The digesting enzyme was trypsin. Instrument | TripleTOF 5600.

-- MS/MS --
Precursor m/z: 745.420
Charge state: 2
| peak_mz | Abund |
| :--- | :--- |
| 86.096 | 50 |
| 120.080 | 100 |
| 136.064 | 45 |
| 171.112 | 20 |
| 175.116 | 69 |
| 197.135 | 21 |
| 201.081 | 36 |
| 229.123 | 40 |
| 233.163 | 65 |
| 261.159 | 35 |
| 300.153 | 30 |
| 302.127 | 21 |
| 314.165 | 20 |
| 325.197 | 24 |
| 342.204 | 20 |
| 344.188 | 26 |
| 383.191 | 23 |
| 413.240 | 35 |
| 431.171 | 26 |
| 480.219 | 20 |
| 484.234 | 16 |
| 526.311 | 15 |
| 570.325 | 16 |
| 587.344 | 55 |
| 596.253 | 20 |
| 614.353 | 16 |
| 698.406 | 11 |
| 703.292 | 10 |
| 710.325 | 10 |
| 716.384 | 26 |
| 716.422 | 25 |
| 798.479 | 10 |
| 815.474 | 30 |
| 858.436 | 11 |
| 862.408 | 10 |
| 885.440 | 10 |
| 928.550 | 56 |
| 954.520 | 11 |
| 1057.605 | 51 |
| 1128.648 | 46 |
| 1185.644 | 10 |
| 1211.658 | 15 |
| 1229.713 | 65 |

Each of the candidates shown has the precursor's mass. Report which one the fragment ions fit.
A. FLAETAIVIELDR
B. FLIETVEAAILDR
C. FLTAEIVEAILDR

Choice C, FLTAEIVEAILDR.

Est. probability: 99%
Fragment matches: {"imm L/I": 86.096, "imm F": 120.080, "y1": 175.116, "a2": 233.163, "b2": 261.159, "int. EIV": 342.204, "int. AEIV": 413.240, "y5-NH3": 570.325, "y5": 587.344, "y6": 716.384, "y7": 815.474, "y8": 928.550, "y9": 1057.605, "y10": 1128.648, "y11-H2O": 1211.658}